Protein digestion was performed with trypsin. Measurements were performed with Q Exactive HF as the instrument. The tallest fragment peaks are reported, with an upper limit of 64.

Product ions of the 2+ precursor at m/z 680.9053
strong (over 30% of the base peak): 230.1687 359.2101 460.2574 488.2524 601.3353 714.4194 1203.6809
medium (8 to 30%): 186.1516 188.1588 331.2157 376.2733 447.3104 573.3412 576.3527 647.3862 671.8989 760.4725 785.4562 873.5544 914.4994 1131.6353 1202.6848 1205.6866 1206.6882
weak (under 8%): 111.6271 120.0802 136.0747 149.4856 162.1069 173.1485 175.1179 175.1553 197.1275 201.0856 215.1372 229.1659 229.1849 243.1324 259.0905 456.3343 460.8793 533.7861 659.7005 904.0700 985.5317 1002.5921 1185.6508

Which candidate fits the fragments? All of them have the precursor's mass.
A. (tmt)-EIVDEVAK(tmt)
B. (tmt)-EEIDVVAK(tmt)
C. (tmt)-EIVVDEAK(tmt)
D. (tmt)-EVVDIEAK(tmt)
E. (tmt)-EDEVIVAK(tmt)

Choice B, (tmt)-EEIDVVAK(tmt). The b and y ion matches total 6 for A, 10 for B, 8 for C, 8 for D and 6 for E.

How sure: near certain, 99%
Assignments: 215.1372 = internal EI-CO | 230.1687 = tag ion | 243.1324 = internal EI | 331.2157 = a_1 | 359.2101 = b_1 | 376.2733 = y_1 | 447.3104 = y_2 | 460.2574 = a_2 | 488.2524 = b_2 | 573.3412 = a_3 | 601.3353 = b_3 | 671.8989 = precursor-H2O(2+) | 760.4725 = y_5 | 873.5544 = y_6 | 914.4994 = b_6 | 985.5317 = b_7 | 1002.5921 = y_7